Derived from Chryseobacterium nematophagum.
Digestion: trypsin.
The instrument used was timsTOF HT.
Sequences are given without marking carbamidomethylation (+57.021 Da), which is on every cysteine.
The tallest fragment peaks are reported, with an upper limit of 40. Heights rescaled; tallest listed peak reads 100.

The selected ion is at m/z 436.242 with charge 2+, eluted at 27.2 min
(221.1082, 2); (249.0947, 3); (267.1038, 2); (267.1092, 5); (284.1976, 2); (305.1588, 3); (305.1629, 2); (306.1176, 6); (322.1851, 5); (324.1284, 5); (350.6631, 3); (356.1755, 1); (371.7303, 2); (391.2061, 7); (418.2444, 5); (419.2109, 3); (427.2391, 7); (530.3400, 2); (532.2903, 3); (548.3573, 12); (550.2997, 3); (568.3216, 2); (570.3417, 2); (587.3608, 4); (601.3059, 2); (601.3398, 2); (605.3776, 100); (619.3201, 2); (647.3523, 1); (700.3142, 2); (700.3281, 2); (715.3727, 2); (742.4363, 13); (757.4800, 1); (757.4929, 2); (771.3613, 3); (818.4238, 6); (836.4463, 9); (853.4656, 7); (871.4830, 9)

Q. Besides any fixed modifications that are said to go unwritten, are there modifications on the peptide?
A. Negative.

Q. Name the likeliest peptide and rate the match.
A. EHGILFR
Confidence in the match: very high

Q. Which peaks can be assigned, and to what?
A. 249.0947 = b2-H2O, 267.1092 = b2, 284.1976 = int(GIL), 305.1588 = y2-NH3, 306.1176 = b3-H2O, 322.1851 = y2, 324.1284 = b3, 418.2444 = y3-NH3, 427.2391 = parent-H2O(2+), 532.2903 = b5-H2O, 548.3573 = y4, 550.2997 = b5, 605.3776 = y5, 742.4363 = y6, 871.4830 = parent